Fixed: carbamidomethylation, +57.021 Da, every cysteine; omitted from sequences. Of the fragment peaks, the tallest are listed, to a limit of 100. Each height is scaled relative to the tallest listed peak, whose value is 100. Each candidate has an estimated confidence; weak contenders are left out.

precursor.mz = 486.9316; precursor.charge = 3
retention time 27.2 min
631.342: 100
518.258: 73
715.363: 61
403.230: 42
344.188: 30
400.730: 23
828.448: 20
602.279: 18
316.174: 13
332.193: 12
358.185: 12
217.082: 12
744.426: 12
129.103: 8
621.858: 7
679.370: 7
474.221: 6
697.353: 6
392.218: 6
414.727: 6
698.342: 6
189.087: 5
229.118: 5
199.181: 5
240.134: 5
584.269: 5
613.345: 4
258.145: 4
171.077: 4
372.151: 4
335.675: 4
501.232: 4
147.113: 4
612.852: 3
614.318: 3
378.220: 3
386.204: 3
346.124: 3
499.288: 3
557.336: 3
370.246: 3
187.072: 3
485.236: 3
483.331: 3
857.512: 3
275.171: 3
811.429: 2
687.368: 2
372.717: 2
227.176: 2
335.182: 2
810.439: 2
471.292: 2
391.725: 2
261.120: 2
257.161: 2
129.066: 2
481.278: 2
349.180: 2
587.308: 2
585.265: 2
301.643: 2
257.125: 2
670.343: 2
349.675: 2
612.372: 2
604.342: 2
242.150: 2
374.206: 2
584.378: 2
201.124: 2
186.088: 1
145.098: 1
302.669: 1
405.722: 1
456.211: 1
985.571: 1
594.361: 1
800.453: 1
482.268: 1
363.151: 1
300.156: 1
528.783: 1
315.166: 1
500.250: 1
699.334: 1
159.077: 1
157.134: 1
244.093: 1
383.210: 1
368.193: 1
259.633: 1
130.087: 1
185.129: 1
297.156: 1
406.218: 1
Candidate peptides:
1. TDEKQLIIDAGQK 99%
Formula: C62H107N17O23
Share of listed intensity explained: 82%
Fragment ions: int AG 129.07, y1-H2O 129.10, y1-NH3 130.09, y1 147.11, int DA-CO 159.08, int GQ 186.09, int DA 187.07, a2 189.09, int LI-CO 199.18, int ID-CO 201.12, b2 217.08, int LI 227.18, int ID 229.12, int QL 242.15, int DAG 244.09, int AGQ 257.13, y2-H2O 257.16, y2-NH3 258.15, y5 2+ 259.63, y2 275.17, int IDA 300.16, b5 2+ 301.64, y3-NH3 315.17, y6 2+ 316.17, y3 332.19, b3 346.12, b6-H2O 2+ 349.18, b6-NH3 2+ 349.68, b6 2+ 358.19, int KQL 370.25, int DAGQ 372.15, y7 2+ 372.72, y4-NH3 386.20, y4 403.23, b7-H2O 2+ 405.72, b7-NH3 2+ 406.22, b7 2+ 414.73, b4-H2O 456.21, b4 474.22, int KQLI 483.33, int EKQL 499.29, y5-H2O 500.25, y5-NH3 501.23, y5 518.26, b9 2+ 528.78, y10 2+ 557.34, b5-H2O 584.27, b5 602.28, y11-H2O 2+ 612.85, y11-NH3 2+ 613.35, y6-NH3 614.32, y11 2+ 621.86, y6 631.34, y12 2+ 679.37, a6 687.37, b6-H2O 697.35, b6-NH3 698.34, b6 715.36, y7 744.43, a7 800.45, b7-H2O 810.44, b7 828.45, y8 857.51, y9 985.57

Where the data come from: Sample conditions: run type: standard. Tandem mass spectra were obtained by HCD. Origin: chemical peptide synthesis.